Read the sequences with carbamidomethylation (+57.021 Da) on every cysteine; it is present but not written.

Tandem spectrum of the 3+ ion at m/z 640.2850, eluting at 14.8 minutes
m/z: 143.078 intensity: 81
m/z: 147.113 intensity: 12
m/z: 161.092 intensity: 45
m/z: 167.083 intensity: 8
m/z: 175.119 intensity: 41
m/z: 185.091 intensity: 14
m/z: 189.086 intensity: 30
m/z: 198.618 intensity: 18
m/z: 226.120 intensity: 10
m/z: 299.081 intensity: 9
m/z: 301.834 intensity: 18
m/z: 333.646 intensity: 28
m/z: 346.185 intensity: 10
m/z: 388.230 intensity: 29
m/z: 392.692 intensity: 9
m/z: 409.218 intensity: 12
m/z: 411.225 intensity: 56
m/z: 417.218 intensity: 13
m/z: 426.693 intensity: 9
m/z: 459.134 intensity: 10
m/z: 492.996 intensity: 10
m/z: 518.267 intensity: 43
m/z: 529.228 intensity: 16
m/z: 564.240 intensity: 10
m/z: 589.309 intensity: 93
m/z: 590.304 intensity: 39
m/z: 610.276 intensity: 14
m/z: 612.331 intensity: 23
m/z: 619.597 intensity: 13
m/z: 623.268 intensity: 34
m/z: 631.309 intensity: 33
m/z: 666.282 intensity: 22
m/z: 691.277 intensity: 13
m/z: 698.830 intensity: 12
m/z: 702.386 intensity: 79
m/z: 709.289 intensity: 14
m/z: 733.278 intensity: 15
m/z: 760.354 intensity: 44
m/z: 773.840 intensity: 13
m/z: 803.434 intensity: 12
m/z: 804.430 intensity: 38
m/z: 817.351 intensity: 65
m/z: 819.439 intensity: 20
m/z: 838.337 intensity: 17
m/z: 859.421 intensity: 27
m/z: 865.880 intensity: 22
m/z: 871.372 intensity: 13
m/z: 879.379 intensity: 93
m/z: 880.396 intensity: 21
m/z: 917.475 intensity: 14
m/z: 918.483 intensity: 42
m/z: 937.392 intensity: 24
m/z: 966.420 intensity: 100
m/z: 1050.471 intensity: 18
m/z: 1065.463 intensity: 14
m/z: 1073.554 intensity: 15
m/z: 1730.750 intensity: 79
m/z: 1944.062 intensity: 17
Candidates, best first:
- TSPSSAADHVSPGDQGYDK (strong)
Modifications: none
Mass error: -0.5 ppm
Intensity explained: 29%
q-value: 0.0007
Source protein: Zn(2)-C6 fungal-type domain-containing protein (SMACR_01754, A0A8S9A0X2)
Protein positions: 150-168
Taxon: Sordaria macrospora
Precursor neutral mass: 1917.833 Da
Residues whose order the peaks leave open: T1-S2, S5-V10, P12-D14, Q15-D18
Peak annotations:
mz,ion
147.113,y1
161.092,a2
189.086,b2
610.276,y5
773.840,y15^2
817.351,y16^2
865.880,y17^2
879.379,y8
966.420,y9
1730.750,y17

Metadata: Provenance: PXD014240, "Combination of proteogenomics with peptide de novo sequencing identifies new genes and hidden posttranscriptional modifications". organism=Sordaria macrospora. Recorded for this sample: strain: R19027 (wild type); genotype: wild type; genome: PRJNA391581; material: mycelium; time: 7 days; medium: BMM liquid medium; method: trypsin digestion, pH 8. Enzyme: trypsin.